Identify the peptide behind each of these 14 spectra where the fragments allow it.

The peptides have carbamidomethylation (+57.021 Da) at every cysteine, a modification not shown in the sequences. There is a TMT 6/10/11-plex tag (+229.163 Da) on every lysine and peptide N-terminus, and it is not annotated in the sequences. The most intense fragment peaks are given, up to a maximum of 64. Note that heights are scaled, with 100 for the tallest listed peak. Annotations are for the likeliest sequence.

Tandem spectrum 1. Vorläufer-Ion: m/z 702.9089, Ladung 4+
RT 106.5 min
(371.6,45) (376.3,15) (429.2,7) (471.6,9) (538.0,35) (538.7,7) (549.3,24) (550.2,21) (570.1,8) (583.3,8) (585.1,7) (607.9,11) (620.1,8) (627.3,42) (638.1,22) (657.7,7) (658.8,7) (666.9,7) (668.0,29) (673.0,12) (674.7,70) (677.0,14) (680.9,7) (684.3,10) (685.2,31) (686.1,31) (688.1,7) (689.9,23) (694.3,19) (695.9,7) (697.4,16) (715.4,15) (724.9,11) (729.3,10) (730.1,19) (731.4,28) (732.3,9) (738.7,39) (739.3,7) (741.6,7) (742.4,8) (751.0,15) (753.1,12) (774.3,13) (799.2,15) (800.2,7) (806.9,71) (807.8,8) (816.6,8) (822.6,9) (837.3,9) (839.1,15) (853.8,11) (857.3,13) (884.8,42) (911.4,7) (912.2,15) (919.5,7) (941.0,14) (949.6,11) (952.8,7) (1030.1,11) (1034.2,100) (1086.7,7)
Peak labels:
742.4 → y4
371.6 → y4++
857.3 → y5 +D
429.2 → y5++
674.7 → y10++
738.7 → y11++ +Q
806.9 → y12++ +H
538.0 → y12+++
884.8 → y14++ +GV
585.1 → b3 +EIL
799.2 → b5 +TL
731.4 → b11++
1034.2 → b17++
729.3 → y11-H2O++
912.2 → b15++ or b6
800.2 → b5 M+1
Suggested sequence: EILTLLQGVHQGTGFQDIPKR
Estimated probability: 0.99
Chemical formula: C121[13C]8H212N32[15N]2O35
Precursor error: +0.1 ppm
Matched intensity: 45%

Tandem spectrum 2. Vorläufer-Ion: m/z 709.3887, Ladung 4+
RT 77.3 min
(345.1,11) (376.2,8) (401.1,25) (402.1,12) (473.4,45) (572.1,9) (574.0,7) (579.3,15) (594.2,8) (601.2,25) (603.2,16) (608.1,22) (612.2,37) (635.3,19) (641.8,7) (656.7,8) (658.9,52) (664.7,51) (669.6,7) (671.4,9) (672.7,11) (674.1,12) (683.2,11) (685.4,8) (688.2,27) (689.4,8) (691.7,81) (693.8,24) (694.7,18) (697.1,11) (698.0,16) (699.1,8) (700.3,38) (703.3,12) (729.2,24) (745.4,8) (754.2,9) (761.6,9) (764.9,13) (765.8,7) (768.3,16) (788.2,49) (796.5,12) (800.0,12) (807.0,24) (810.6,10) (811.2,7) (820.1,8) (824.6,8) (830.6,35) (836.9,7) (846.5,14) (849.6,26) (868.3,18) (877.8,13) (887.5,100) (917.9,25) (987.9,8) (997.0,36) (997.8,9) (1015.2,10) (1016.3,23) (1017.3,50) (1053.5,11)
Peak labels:
345.1 → y3 +GIR
473.4 → y5 +GA
601.2 → y6 +Q
729.2 → y7 +Q
811.2 → y16++
846.5 → y17++ +A
688.2 → y20+++ +EQL
868.3 → b14++
917.9 → b15++ +V
997.0 → b17++ +SA
1053.5 → b18++ +L
Suggested sequence: VTTLEEQLAGAHQQVSALQQGAGIR
Estimated probability: 0.90
Chemical formula: C118[13C]4H205N36[15N]O40
Precursor error: +0.3 ppm
Matched intensity: 19%

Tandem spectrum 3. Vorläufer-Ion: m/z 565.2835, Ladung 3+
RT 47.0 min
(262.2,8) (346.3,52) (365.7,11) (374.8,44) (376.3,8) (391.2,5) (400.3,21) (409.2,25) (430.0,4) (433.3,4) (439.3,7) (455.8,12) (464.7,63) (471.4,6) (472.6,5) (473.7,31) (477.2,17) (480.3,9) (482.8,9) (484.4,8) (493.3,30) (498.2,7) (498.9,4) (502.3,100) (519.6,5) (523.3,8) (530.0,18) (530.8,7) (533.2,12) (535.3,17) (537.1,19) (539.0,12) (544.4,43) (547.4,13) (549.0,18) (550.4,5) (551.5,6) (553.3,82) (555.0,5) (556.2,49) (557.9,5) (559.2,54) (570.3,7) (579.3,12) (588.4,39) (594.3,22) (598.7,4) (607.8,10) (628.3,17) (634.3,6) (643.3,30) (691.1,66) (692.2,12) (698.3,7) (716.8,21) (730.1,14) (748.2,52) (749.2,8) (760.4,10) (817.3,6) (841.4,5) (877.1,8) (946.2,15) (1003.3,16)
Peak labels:
262.2 → y2 +SR
409.2 → y3 +F
480.3 → y4 +A
537.1 → y5 +G
594.3 → y6 +G
691.1 → y7 +P
346.3 → y7++
748.2 → y8 +G
374.8 → y8++
877.1 → y9 +E
439.3 → y9++
482.8 → y10++ +S
533.2 → y11++ +T
730.1 → b6
817.3 → b7 +S
946.2 → b8 +E
473.7 → b8++
1003.3 → b9 +G
502.3 → b9++
579.3 → b11++ +PG
607.8 → b12++ +G
643.3 → b13++ +A
716.8 → b14++ +F
760.4 → b15++ +S
430.0 → y9-H2O++
464.7 → b8-H2O++
493.3 → b9-H2O++
570.3 → b11-H2O++
598.7 → b12-H2O++
634.3 → b13-H2O++
365.7 → y8-H2O++ or b6++
559.2 → p-H2O+++
692.2 → y7 M+1
749.2 → y8 M+1
Suggested sequence: GPSTGTSEGPGGAFSR
Estimated probability: 0.99
Chemical formula: C68[13C]4H113N20[15N]O26
Precursor error: +1.0 ppm
Matched intensity: 63%

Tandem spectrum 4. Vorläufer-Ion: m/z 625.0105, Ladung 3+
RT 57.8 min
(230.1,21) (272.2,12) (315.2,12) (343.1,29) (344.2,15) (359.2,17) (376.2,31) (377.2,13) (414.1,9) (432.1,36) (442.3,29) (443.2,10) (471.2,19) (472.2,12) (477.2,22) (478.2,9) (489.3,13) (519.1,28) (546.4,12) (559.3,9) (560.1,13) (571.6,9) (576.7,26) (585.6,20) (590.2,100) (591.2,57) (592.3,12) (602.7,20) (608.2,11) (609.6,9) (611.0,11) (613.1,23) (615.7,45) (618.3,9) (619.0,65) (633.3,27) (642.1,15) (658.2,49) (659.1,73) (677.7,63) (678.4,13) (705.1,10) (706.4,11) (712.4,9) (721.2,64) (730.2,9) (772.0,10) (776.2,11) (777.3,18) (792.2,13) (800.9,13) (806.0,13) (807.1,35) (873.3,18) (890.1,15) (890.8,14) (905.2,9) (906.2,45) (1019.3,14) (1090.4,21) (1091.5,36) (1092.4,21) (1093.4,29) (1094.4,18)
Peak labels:
272.2 → y2 +PR
432.1 → y3 +C
519.1 → y4 +S
590.2 → y5 +A
343.1 → b1 +L
677.7 → b11++
721.2 → b12++ +S
414.1 → y3-H2O
315.2 → a1
471.2 → b2 or b7++
619.0 → p-H2O+++
Suggested sequence: LQQSAALQTLASCPR
Estimated probability: 0.99
Chemical formula: C76[13C]4H138N23[15N]O25S
Precursor error: +0.3 ppm
Matched intensity: 30%

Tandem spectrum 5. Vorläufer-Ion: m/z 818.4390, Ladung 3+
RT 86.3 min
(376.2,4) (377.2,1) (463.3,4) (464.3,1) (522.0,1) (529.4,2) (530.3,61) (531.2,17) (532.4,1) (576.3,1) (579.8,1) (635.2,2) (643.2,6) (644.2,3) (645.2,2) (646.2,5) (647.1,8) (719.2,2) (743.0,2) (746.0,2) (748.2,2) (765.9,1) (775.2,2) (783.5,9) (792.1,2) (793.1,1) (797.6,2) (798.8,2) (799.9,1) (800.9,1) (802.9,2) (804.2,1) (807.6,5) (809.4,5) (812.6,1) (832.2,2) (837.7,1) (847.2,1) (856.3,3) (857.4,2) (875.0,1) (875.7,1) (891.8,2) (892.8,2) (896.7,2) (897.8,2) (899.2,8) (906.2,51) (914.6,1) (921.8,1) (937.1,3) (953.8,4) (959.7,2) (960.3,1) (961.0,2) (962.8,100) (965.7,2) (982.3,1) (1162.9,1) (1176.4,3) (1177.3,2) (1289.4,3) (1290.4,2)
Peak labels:
376.2 → y1 +K
530.3 → y3 +PG
643.2 → y4 +L
1176.4 → b10
1289.4 → b11 +I
856.3 → b14++ +FCD
906.2 → b15++ +V
962.8 → b16++ +L
377.2 → y1 M+1
531.2 → y3 M+1
644.2 → y4 M+1
1177.3 → b10 M+1
1290.4 → b11 M+1
Suggested sequence: VGESTESGTVIFCDVLPGK
Estimated probability: 0.90
Chemical formula: C102[13C]8H179N23[15N]2O35S
Precursor error: +1.1 ppm
Matched intensity: 69%

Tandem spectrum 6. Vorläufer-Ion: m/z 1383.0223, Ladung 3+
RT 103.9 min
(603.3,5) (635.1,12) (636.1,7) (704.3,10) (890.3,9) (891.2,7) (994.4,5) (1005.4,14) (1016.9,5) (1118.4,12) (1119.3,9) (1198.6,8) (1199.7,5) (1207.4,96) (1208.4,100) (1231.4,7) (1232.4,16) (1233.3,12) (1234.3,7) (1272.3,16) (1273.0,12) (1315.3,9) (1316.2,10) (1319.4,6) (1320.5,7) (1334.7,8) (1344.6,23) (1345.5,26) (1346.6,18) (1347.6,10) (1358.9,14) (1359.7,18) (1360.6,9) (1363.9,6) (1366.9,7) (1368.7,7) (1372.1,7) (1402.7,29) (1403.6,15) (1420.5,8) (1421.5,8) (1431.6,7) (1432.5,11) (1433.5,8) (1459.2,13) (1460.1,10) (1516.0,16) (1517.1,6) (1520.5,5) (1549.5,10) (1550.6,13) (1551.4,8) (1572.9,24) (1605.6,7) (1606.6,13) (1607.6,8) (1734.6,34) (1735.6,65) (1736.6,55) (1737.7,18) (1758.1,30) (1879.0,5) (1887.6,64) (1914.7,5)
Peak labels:
603.3 → y3 +NLK
704.3 → y4 +T
1005.4 → y7 +DGE
1232.4 → y9 +NL
1319.4 → y10 +S
1420.5 → y11 +T
1549.5 → y12 +E
1207.4 → y19++
1315.3 → y21++ +SE
1358.9 → y22++ +S
635.1 → b3 +EYI
1231.4 → b9
1344.6 → b10 +L
1431.6 → b11 +S
1605.6 → b13 +SS
1734.6 → b14 +E
1363.9 → b22++
890.3 → y6 or a6
1118.4 → b8 or y8
1606.6 → y27-NH3++ or y27-H2O++
636.1 → b3 M+1
1233.3 → y9 M+1
1421.5 → y11 M+1
Suggested sequence: EYIPADTVLLSSSEPQAMCYIETSNLDGETNLK
Estimated probability: 0.99
Chemical formula: C174[13C]8H290N40[15N]2O63S2
Precursor error: +0.5 ppm
Matched intensity: 33%

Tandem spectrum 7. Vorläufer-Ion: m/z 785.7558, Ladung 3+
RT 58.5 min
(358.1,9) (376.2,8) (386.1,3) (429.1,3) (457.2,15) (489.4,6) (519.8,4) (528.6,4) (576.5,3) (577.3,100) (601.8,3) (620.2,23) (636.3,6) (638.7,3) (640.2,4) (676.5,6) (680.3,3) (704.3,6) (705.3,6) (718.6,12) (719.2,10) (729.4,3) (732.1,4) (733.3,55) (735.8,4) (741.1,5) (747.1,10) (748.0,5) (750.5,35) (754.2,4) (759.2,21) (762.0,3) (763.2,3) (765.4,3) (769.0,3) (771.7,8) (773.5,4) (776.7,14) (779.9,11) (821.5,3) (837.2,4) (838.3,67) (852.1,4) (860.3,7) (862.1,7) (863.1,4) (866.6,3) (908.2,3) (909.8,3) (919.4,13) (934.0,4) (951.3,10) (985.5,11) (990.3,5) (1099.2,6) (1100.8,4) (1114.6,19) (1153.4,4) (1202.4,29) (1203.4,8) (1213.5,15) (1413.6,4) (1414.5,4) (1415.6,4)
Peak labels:
376.2 → y1 +K
489.4 → y2 +L
636.3 → y3 +F
765.4 → y4 +E
919.4 → y6 +GP
1202.4 → y9 +GPE
601.8 → y9++
985.5 → y16++
386.1 → b1 +R
519.8 → b7++
1153.4 → b8 +D
577.3 → b8++
718.6 → b11++ +GPE
747.1 → b12++ +G
934.0 → b15++ +PEF
990.3 → b16++ +L
620.2 → b4-NH3
358.1 → a1 or y1-H2O
779.9 → p-H2O+++
1203.4 → y9 M+1
Suggested sequence: RPGPSQWDGPEGPEFLK
Estimated probability: 0.99
Chemical formula: C102[13C]8H165N25[15N]2O30
Precursor error: +1.3 ppm
Matched intensity: 40%

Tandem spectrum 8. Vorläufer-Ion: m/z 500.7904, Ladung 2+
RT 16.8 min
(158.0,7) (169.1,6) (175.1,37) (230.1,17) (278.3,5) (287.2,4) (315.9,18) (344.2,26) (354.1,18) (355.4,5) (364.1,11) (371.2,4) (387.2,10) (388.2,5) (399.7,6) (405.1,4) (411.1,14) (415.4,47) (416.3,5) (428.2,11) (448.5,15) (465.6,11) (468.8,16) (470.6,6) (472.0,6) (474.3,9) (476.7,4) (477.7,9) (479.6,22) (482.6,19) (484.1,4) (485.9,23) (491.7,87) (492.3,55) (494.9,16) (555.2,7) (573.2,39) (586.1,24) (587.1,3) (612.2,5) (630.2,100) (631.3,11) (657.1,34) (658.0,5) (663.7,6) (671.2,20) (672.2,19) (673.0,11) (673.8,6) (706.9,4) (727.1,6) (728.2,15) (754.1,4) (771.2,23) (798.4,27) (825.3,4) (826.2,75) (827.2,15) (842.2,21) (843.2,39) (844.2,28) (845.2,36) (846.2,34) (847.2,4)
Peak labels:
175.1 → y1 +R
371.2 → y3 +PV
428.2 → y4 +G
586.1 → y6 +SA
657.1 → y7 +A
344.2 → b1 +N
415.4 → b2 +A
573.2 → b4 +SA
630.2 → b5 +G
727.1 → b6 +P
826.2 → b7 +V
158.0 → y1-NH3
354.1 → y3-NH3
411.1 → y4-NH3
484.1 → b3-H2O
555.2 → b4-H2O
612.2 → b5-H2O
387.2 → a2
474.3 → a3
491.7 → p-H2O++
416.3 → b2 M+1
587.1 → y6 M+1
631.3 → b5 M+1
658.0 → y7 M+1
827.2 → b7 M+1
Suggested sequence: NASAGPVR
Estimated probability: 0.95
Chemical formula: C39[13C]4H74N13[15N]O13
Precursor error: -0.2 ppm
Matched intensity: 51%

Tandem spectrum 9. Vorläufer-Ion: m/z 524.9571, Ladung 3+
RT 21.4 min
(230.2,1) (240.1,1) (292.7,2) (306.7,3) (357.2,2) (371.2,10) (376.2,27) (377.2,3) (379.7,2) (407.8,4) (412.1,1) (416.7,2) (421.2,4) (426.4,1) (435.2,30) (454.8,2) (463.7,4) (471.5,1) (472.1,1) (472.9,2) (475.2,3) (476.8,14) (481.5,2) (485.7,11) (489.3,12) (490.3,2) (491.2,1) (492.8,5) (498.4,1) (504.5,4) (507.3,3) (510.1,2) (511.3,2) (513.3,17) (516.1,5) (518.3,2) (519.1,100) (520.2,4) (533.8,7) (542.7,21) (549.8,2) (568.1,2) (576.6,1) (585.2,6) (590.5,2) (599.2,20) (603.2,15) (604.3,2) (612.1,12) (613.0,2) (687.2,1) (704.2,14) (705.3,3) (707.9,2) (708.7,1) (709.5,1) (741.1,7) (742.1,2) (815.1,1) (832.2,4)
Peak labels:
376.2 → y1 +K
489.3 → y2 +I
603.2 → y3 +N
704.2 → y4 +T
832.2 → y5 +Q
475.2 → b2 +NM
612.1 → b3 +H
306.7 → b3++
741.1 → b4 +E
371.2 → b4++
435.2 → b5++ +Q
485.7 → b6++ +T
542.7 → b7++ +N
599.2 → b8++ +I
585.2 → y3-H2O
476.8 → b6-H2O++
519.1 → p-H2O+++
377.2 → y1 M+1
490.3 → y2 M+1
604.3 → y3 M+1
613.0 → b3 M+1
705.3 → y4 M+1
742.1 → b4 M+1
Suggested sequence: NMHEQTNIK
Estimated probability: 0.99
Chemical formula: C61[13C]8H115N17[15N]2O20S
Precursor error: -0.1 ppm
Matched intensity: 76%

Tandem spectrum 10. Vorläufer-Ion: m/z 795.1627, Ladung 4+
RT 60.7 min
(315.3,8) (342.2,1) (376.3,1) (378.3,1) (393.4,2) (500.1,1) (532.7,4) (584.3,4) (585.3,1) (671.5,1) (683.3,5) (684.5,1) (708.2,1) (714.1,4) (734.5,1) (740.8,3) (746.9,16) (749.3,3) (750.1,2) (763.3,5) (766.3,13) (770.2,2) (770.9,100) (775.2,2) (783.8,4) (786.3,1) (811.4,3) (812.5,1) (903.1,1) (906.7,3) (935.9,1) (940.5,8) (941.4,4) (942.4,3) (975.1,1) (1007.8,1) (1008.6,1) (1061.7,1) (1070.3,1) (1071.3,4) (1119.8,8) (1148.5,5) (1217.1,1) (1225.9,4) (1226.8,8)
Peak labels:
315.3 → y3++ +PRK
1071.3 → y14++
746.9 → y15+++ +P
584.3 → b4
683.3 → b5 +V
811.4 → b6 +Q
940.5 → b7 +E
393.4 → y5-H3PO4++
1225.9 → b19-H3PO4++
770.9 → p-H3PO4++++
585.3 → b4 M+1
684.5 → b5 M+1
812.5 → b6 M+1
941.4 → b7 M+1
Suggested sequence: GSPIVQEPEEASEPKEESS[Phospho]PRK
Estimated probability: 0.80
Lower-ranked matches: GSPIVQEPEEASEPKEES[Phospho]SPRK [0.10]; GSPIVQEPEEAS[Phospho]EPKEESSPRK [0.05]
The doubt is over which residue is modified.

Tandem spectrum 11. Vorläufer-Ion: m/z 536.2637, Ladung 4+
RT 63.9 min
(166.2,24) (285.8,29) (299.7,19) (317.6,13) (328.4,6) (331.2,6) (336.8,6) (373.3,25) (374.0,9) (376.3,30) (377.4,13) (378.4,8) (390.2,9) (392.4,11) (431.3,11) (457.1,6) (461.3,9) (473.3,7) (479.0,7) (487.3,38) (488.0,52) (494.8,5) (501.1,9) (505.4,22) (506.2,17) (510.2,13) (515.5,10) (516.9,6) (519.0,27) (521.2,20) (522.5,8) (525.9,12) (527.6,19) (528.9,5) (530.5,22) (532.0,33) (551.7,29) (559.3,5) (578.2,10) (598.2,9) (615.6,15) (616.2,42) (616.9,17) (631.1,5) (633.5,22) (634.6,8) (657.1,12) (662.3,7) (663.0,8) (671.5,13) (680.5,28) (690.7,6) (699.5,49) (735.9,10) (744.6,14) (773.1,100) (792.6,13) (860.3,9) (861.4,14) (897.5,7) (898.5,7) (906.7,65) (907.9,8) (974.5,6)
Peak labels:
331.2 → y2 +RR
166.2 → y2++
559.3 → y4 +LD
373.3 → y5++ +W
494.8 → y7++ +NE
551.7 → y8++ +L
616.2 → y9++ +E
680.5 → y10++ +E
744.6 → y11++ +Q
773.1 → y12++ +G
390.2 → b1 +C
461.3 → b2 +A
598.2 → b3 +H
299.7 → b3++
328.4 → b4++ +G
392.4 → b5++ +Q
521.2 → b7++ +EE
578.2 → b8++ +L
699.5 → b10++ +NE
792.6 → b11++ +W
906.7 → b13++ +LD
897.5 → b13-H2O++
532.0 → p-H2O++++
Suggested sequence: CAHGQEELNEWLDRR
Estimated probability: 0.99
Chemical formula: C87[13C]4H141N28[15N]O29S
Precursor error: -0.9 ppm
Matched intensity: 49%

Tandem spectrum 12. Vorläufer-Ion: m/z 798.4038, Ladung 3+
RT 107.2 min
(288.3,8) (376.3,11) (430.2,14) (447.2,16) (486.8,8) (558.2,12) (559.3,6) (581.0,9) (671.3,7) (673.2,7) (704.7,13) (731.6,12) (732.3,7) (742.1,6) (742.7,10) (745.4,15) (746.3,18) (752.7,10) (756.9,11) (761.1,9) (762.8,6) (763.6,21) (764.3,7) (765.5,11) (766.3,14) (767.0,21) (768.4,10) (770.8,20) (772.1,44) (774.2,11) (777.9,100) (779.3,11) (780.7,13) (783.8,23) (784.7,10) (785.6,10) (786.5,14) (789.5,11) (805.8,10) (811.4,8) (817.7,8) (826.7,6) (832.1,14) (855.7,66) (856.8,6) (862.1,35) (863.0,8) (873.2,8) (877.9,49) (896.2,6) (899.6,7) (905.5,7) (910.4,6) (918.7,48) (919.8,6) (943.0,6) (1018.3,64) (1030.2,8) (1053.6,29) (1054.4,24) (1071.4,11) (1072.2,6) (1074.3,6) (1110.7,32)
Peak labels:
288.3 → y2 +IR
558.2 → y5 +QAA
786.5 → b5
1071.4 → b8 +DAV
918.7 → b14++
1018.3 → b16++ +QA
768.4 → b5-H2O
430.2 → y4 or b2
862.1 → y15++ or b13++
1053.6 → b17++ or b8-H2O
1072.2 → b8 M+1
Suggested sequence: AELQDDAVYECQAIQAAIR
Estimated probability: 0.90
Chemical formula: C99[13C]4H166N27[15N]O35S
Precursor error: +0.0 ppm
Matched intensity: 24%

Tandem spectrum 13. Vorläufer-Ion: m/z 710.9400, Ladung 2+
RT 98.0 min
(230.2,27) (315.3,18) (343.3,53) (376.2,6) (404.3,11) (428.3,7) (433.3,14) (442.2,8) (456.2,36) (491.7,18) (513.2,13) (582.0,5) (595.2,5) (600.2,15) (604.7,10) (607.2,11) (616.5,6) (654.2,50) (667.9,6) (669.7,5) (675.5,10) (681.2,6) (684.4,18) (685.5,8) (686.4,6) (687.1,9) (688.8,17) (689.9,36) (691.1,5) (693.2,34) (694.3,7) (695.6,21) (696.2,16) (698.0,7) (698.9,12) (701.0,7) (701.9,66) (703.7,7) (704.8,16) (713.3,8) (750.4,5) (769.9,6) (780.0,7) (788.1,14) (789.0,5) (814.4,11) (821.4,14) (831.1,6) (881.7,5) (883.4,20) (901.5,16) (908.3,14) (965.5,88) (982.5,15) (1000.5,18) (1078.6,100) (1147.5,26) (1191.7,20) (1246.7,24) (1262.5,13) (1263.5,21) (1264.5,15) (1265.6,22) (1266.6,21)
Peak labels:
607.2 → y5
821.4 → y7 +LT
965.5 → y9 +GS
1078.6 → y10 +L
343.3 → b1 +L
456.2 → b2 +L
513.2 → b3 +G
600.2 → b4 +S
713.3 → b5 +L
814.4 → b6 +T
901.5 → b7 +S
1000.5 → b8 +V
1147.5 → b9 +F
1246.7 → b10 +V
982.5 → b8-H2O
315.3 → a1
428.3 → a2
701.9 → p-H2O++
Suggested sequence: LLGSLTSVFVR
Estimated probability: 0.99
Chemical formula: C63[13C]4H114N15[15N]O17
Precursor error: +0.1 ppm
Matched intensity: 47%

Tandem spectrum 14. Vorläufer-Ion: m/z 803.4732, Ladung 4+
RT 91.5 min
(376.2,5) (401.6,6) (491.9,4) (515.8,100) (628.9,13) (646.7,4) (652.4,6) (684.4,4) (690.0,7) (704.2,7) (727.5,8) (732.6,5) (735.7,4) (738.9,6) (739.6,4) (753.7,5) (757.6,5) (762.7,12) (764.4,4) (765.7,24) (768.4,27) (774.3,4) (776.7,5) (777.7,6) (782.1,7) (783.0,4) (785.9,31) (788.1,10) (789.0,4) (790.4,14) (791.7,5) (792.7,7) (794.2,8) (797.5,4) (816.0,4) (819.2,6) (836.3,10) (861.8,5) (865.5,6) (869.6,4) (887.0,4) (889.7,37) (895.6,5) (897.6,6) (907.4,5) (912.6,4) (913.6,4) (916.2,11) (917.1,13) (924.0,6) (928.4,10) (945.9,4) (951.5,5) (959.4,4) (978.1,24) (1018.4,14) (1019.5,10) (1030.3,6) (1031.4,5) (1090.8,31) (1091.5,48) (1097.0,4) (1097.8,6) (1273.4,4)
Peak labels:
816.0 → y12++
865.5 → y13++ +V
978.1 → y15++ +PQ
1091.5 → y17++ +PE
515.8 → b6++
1090.8 → b14++
897.6 → b5-H2O
628.9 → b8++ or y11-NH3++
Suggested sequence: KGSALDPEPQVKLEDVLPLAFTR
Estimated probability: 0.90
Chemical formula: C138[13C]12H247N32[15N]3O41
Precursor error: +0.1 ppm
Matched intensity: 34%

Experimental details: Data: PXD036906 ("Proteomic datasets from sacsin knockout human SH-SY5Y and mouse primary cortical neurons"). Species: Mus musculus. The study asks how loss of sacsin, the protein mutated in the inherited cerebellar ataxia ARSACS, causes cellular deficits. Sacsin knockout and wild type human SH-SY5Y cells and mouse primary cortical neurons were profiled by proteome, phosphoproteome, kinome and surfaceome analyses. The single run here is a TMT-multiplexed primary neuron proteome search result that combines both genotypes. Protein cleavage by trypsin. Which fragmentation method? CID. Fragments were measured at unit resolution, so match them within 0.5 m/z.